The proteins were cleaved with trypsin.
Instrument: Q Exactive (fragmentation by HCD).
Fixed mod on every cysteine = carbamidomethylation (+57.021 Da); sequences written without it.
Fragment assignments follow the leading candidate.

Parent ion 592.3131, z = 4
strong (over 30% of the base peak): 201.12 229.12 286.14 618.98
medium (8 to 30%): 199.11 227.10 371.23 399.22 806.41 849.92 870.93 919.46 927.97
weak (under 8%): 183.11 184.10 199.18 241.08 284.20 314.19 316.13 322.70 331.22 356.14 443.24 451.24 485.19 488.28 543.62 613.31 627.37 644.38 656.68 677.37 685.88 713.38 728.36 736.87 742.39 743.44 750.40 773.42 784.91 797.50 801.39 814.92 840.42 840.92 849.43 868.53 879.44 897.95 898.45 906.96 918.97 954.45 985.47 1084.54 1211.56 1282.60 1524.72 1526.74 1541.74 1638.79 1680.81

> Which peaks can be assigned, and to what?
PE-28 internal 199.11
a2 201.12
PE internal 227.10
b2 229.12
LGL internal 284.20
b3 286.14
y2-17 314.19
y5^2+ 322.70
y2 331.22
PEE internal 356.14
a4 371.23
b4 399.22
y3-17 443.24
y7^2+ 451.24
PEEE internal 485.19
y13^3+ 543.62
y15^3+ 618.98
y5 644.38
y16^3+ 656.68
y11-17^2+ 677.37
y11^2+ 685.88
y18^3+ 713.38
y12^2+ 750.40
y6 773.42
y13-17^2+ 806.41
y13^2+ 814.92
b8-18 849.43
y14-17^2+ 870.93
y14^2+ 879.44
y15-18^2+ 918.97
y15-17^2+ 919.46
y15^2+ 927.97
y9-17 1084.54

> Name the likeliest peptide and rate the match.
DLGLIPEEELRAEQEAIERR, 99%

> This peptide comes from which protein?
Uncharacterized protein (LMXM_19_1160, E9AS67), residues 60 to 79.

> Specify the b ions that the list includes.
b2, b3 and b4.